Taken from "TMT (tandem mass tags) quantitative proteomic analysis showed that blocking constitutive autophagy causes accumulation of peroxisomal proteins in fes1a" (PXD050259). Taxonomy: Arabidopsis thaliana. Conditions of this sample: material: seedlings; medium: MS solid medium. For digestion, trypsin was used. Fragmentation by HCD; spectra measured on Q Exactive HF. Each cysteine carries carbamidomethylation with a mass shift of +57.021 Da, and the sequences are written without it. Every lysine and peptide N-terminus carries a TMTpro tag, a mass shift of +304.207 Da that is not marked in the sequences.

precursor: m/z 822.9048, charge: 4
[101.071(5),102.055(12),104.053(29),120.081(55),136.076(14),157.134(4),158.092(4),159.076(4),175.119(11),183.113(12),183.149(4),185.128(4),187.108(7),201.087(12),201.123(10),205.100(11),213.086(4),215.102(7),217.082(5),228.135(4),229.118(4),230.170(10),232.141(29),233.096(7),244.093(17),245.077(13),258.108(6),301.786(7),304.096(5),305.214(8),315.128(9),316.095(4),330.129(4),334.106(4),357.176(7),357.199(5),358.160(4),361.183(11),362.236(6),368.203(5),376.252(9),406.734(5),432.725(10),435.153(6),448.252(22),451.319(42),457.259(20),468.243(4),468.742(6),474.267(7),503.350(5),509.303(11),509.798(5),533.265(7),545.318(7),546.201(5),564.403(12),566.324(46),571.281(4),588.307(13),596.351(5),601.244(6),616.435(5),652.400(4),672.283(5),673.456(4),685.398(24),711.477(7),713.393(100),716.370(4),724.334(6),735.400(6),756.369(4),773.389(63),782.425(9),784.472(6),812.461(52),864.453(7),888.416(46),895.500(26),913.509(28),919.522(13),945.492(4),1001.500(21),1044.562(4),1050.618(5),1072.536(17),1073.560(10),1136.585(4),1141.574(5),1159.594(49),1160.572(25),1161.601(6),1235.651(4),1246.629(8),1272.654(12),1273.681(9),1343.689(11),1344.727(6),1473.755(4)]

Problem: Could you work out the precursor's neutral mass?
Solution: Subtract 1.00728 from the m/z and multiply the result by 4: 3287.590 Da.

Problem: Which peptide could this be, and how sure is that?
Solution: GFGFVTMSDVDELNEAISALDGQNLEGR
How sure: very high
Competing matches: none

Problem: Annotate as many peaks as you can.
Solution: 175.119 is y1, 232.141 is y2, 361.183 is y3, 474.267 is y4, 588.307 is y5, 716.370 is y6, 773.389 is y7, 888.416 is y8, 1001.500 is y9, 1072.536 is y10, 1272.654 is y12, 1343.689 is y13, 362.236 is b1, 509.303 is b2, 566.324 is b3, 713.393 is b4, 812.461 is b5, 913.509 is b6, 158.092 is y1-NH3, 571.281 is y5-NH3, 756.369 is y7-NH3, 895.500 is b6-H2O, 685.398 is a4, 784.472 is a5, 157.134 is internal AI-CO, 159.076 is internal SA, 183.113 is internal VT-H2O, 185.128 is internal AI, 187.108 is internal DV-CO, 201.087 is internal EA, 201.123 is internal VT, 205.100 is internal TM-CO, 215.102 is internal DV, 217.082 is internal DE-CO, 228.135 is internal LN, 229.118 is internal LD, 233.096 is internal TM, 244.093 is internal NE, 245.077 is internal DE, 315.128 is internal NEA, 316.095 is internal MSD-H2O, 330.129 is internal DVD, 334.106 is internal MSD, 357.176 is internal ELN, 358.160 is internal DEL, 435.153 is internal TMSD, 101.071 is immonium Q, 102.055 is immonium E, 104.053 is immonium M, 120.081 is immonium F, 305.214 is whole tag